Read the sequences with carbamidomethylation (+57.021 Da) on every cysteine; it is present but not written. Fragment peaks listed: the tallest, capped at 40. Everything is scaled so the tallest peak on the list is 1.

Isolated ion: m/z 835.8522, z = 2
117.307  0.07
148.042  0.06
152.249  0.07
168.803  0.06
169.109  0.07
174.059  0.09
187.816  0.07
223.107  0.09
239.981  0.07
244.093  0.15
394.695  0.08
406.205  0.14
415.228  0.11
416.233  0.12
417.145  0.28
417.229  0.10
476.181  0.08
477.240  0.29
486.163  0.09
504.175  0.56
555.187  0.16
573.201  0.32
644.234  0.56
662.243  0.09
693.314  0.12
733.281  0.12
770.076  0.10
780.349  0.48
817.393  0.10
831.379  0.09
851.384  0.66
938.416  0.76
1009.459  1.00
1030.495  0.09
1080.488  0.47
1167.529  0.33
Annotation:
406.205,y4
477.240,y5 +A
693.314,y7 +SE
780.349,y8 +S
851.384,y9 +A
938.416,y10 +S
1009.459,y11 +A
1080.488,y12 +A
1167.529,y13 +S
174.059,b1 +[+42.0106]-M
417.145,b3 +EN
504.175,b4 +S
662.243,b6 +SA
733.281,b7 +A
486.163,b4-H2O
573.201,b5-H2O
644.234,b6-H2O
476.181,a4
244.093,internal-EN
Proposed peptides: {"[+42.0106]-MENSSAASASSEAGSSR": "secure"}
Modifications: acetylation on the N-terminus
Molecular formula: C62H103N21O31S
Precursor mass error: +2.9 ppm
Matched intensity: 81%
From protein: CBP80/20-dependent translation initiation factor (CTIF, O43310)

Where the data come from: Organism: Homo sapiens. Recorded for this sample: strain: U2OS; extract: His10-SUMO-2 conjugate purification (denaturing). Digestion protease: trypsin. Fragmentation | HCD.